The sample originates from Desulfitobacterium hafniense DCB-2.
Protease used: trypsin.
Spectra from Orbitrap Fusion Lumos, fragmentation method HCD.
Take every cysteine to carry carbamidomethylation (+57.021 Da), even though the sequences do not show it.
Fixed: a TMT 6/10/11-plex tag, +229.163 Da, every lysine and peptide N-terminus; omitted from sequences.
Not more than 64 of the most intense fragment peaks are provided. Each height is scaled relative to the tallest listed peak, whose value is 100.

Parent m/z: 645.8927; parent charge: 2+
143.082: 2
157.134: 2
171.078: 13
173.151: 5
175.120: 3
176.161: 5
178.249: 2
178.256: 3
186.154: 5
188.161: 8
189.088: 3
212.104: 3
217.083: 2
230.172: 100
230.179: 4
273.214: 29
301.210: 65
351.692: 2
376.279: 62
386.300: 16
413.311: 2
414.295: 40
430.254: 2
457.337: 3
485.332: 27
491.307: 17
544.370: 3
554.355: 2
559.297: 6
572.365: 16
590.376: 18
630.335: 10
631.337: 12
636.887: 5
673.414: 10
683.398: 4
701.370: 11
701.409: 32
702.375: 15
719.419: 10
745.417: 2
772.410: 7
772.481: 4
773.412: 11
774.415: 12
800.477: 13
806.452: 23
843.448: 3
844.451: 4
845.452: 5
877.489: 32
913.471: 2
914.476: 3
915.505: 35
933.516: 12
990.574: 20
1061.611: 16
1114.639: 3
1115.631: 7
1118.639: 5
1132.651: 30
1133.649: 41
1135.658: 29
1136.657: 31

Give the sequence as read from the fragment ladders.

Since the precursor at m/z 645.8927 has charge 2+, its neutral mass is 1289.771 Da.

Take water plus a proton (19.018) as the start and read the y series from the C-terminus:
y1 376.279: +357.261 = K(+229.16)
y2 491.307: +115.028 = D
y3 590.376: +99.069 = V
y4 719.419: +129.043 = E
y5 806.452: +87.033 = S
y6 877.489: +71.037 = A
y7 990.574: +113.085 = L/I
MH+ minus the last y ion: 300.20 = A with the terminal +229.16

b ions in order from the N-terminus, measured from a proton (1.007):
b1 301.210: +300.203 = A with the terminal +229.16
b2 414.295: +113.085 = L/I
b3 485.332: +71.037 = A
b4 572.365: +87.033 = S
b5 701.409: +129.044 = E
b6 800.477: +99.068 = V
b7 915.505: +115.028 = D
From the last b ion up to MH+ less water: 357.26 = K(+229.16)

We match the spectrum to AIASEVDK, calculated mass 1289.760 Da. The ladders do not distinguish L from I.

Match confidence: almost certain, 99%
Fragment ions:
- 189.088: internal-SE-CO
- 217.083: internal-SE
- 230.172: cleaved tag
- 273.214: a(1)
- 301.210: b(1)
- 376.279: y(1)
- 386.300: a(2)
- 414.295: b(2)
- 457.337: a(3)
- 485.332: b(3)
- 491.307: y(2)
- 544.370: a(4)
- 554.355: b(4)-H2O
- 572.365: b(4)
- 590.376: y(3)
- 636.887: p-H2O++
- 673.414: a(5)
- 683.398: b(5)-H2O
- 701.409: b(5)
- 719.419: y(4)
- 772.481: a(6)
- 800.477: b(6)
- 806.452: y(5)
- 877.489: y(6)
- 915.505: b(7)
- 990.574: y(7)